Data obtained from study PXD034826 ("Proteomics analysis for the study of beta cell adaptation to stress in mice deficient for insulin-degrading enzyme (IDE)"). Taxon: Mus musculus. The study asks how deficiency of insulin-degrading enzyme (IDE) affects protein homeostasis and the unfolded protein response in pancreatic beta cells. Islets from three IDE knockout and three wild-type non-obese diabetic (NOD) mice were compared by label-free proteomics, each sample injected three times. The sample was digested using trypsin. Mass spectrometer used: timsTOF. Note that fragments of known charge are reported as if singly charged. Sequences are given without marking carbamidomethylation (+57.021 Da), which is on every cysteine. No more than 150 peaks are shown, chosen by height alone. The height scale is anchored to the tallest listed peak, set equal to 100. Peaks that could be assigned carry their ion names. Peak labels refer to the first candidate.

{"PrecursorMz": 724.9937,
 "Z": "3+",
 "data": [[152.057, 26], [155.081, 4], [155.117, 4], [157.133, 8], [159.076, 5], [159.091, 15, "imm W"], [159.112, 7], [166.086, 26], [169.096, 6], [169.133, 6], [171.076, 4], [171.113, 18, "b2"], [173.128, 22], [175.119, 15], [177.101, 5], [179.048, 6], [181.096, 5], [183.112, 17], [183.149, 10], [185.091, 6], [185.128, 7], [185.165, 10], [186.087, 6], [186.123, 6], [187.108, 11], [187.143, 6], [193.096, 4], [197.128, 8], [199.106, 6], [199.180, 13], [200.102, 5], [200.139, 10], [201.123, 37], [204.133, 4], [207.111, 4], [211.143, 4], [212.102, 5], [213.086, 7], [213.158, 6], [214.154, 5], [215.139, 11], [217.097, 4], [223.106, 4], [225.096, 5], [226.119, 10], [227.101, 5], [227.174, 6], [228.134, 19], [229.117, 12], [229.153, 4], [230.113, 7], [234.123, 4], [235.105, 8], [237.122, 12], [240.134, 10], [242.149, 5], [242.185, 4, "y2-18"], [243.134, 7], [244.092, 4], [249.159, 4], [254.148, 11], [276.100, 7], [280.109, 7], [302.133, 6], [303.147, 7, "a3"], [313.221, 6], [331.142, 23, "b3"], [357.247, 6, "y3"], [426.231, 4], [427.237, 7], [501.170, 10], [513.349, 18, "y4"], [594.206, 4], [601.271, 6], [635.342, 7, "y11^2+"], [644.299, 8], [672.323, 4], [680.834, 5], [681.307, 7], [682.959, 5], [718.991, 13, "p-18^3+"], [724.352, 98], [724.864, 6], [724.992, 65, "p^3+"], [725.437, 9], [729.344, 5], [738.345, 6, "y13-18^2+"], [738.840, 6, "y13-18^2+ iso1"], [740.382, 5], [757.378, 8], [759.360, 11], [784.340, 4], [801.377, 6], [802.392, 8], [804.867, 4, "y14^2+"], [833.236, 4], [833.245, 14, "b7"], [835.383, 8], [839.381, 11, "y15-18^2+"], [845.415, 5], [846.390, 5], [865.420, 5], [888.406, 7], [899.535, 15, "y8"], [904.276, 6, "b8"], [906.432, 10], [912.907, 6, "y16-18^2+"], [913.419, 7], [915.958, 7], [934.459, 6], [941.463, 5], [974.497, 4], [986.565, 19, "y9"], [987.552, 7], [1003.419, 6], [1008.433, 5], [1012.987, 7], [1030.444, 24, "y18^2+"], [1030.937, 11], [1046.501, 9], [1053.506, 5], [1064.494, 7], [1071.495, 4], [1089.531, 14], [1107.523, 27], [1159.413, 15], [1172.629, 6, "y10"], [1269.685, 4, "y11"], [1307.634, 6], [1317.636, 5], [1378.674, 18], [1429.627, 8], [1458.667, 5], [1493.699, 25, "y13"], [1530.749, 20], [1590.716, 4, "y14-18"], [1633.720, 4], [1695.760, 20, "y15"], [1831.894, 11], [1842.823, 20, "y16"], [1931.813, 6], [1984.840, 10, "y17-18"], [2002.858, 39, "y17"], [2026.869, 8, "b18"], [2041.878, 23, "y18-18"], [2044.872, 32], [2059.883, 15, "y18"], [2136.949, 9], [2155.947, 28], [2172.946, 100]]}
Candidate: LGCFSDDAPWSGTLDRPLK with a calcium ion in place of two protons (+37.947 Da); the site is not settled (prob. 0.90)